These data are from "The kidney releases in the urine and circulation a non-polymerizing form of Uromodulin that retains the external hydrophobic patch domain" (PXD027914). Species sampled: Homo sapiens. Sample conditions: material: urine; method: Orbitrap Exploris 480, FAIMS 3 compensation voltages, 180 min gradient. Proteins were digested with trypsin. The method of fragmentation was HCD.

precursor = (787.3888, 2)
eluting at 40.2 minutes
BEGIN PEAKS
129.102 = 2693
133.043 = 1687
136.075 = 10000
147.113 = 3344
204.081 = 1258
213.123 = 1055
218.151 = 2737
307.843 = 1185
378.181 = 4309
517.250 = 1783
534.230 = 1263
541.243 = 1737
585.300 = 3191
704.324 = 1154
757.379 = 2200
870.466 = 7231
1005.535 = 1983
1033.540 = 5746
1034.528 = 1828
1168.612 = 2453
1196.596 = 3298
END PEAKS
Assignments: 136.075: imm Y, 870.466: b(8), 1033.540: b(9), 378.181: y(3), 147.113: y(1), 1196.596: b(10), 585.300: b(5), 218.151: y(2), 129.102: y(1)-H2O, 757.379: b(7), 1005.535: a(9), 541.243: y(4), 133.043: imm C(cam)
Matches:
1. LRAEDTALYYC(cam)AK	99%
Modifications: carbamidomethylation on C11
Precursor error: +1.5 ppm
Matched intensity: 81%
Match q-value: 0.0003